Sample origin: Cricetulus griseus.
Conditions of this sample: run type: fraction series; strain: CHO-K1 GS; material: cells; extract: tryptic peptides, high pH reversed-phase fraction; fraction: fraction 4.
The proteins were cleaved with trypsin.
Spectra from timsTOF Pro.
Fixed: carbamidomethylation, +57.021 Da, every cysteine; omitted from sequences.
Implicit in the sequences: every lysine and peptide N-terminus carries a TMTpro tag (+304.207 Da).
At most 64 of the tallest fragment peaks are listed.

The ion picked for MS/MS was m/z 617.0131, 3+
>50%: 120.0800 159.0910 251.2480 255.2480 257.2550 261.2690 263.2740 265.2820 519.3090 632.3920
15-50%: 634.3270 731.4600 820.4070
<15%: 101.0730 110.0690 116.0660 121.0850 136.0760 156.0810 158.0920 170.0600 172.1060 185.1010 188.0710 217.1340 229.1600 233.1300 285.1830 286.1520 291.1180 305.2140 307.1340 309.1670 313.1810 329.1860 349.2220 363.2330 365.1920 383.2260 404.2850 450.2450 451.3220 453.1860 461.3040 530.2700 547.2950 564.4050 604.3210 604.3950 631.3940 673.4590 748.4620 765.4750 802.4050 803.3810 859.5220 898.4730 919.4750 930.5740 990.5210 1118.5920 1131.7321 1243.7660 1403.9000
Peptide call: VDIVQAVWSPFQR
Match confidence: 99%
Modifications: only the fixed ones | Formula: C80[13C]7H134N20[15N]2O22 | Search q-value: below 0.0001 | Protein match: Vitamin K-dependent gamma-carboxylase (Ggcx, G3HPZ1) | Measured neutral mass: 1848.017 Da
Identified fragments: F immonium (120.0800), F immonium isotope (121.0850), y(1)-NH3 (158.0920), W immonium (159.0910), y(2)-NH3 (286.1520), intact tag (305.2140), b(1) (404.2850), y(3) (450.2450), b(2) (519.3090), y(4)-NH3 (530.2700), y(4) (547.2950), a(3) (604.3950), b(3) (632.3920), y(5) (634.3270), b(4) (731.4600), y(6)-H2O (802.4050), y(6)-NH3 (803.3810), y(6) (820.4070), b(5) (859.5220), y(7) (919.4750), b(6) (930.5740), y(8) (990.5210), y(9) (1118.5920)